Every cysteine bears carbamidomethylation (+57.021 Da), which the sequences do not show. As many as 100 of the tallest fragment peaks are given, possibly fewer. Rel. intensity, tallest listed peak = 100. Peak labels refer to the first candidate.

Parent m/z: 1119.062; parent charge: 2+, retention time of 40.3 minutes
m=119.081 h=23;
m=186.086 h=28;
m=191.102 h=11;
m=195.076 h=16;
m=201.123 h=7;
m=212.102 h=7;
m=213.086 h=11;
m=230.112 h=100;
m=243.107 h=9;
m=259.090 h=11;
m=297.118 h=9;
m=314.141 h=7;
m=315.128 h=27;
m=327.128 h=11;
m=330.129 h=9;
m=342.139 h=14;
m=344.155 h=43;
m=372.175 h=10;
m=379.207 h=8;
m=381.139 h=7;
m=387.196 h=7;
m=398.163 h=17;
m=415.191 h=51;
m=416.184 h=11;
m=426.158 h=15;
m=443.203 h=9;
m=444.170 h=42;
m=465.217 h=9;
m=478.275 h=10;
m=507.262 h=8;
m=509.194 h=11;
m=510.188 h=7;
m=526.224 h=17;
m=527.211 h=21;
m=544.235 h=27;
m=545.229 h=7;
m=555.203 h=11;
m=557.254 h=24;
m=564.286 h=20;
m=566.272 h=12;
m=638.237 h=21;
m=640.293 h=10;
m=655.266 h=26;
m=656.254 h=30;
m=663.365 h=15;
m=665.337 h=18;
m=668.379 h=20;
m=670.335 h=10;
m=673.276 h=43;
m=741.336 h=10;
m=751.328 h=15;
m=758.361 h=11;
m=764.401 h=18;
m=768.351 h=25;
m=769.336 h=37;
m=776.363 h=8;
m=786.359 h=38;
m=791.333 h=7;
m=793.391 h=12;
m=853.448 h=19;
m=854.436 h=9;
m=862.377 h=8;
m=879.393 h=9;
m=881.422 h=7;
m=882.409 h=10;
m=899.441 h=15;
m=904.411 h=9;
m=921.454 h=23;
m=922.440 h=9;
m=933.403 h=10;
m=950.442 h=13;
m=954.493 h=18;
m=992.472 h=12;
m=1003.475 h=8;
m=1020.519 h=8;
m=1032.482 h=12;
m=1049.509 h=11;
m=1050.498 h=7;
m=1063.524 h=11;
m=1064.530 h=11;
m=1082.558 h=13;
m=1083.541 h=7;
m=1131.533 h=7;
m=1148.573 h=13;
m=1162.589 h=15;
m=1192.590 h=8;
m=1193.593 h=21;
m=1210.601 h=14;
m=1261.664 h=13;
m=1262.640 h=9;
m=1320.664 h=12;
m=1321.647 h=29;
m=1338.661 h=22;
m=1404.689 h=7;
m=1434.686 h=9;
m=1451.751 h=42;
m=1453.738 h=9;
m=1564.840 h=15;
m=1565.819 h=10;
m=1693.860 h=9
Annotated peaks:
186.086 → NA internal
191.102 → y(2)
201.123 → VT internal
212.102 → b(2)-H2O
213.086 → b(2)-NH3
230.112 → b(2)
243.107 → QN internal
259.090 → EE internal
297.118 → NAE-H2O internal
315.128 → NAE internal
327.128 → b(3)-NH3
330.129 → AEE internal
344.155 → b(3)
372.175 → EEI internal
379.207 → HAAV internal
387.196 → a(4)
398.163 → b(4)-NH3
415.191 → b(4)
444.170 → NAEE internal
526.224 → b(5)-H2O
527.211 → b(5)-NH3
544.235 → b(5)
655.266 → b(6)-H2O
656.254 → b(6)-NH3
673.276 → b(6)
758.361 → a(7)
768.351 → b(7)-H2O
769.336 → b(7)-NH3
786.359 → b(7)
853.448 → y(10)
881.422 → b(8)-H2O
882.409 → b(8)-NH3
899.441 → b(8)
954.493 → y(11)
1064.530 → y(12)-H2O
1082.558 → y(12)
1192.590 → y(13)-H2O
1193.593 → y(13)-NH3
1210.601 → y(13)
1320.664 → y(14)-H2O
1321.647 → y(14)-NH3
1338.661 → y(14)
1451.751 → y(15)
1564.840 → y(16)
1693.860 → y(17)
Best match: TQNAEEIIQQQTGGAHAAVVTA (firm, 99%)
PTMs: none; Molecular formula: C93H153N29O35; Calculated mass: 2236.1084 Da; Matched intensity: 60%; Measured neutral mass: 2236.109 Da; Peptide ends: one end was not made by the enzyme; Stretches of unproven order: T1-Q2, G13-V20, T21-A22

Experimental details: Digest: trypsin. Data acquired on Q Exactive HF-X.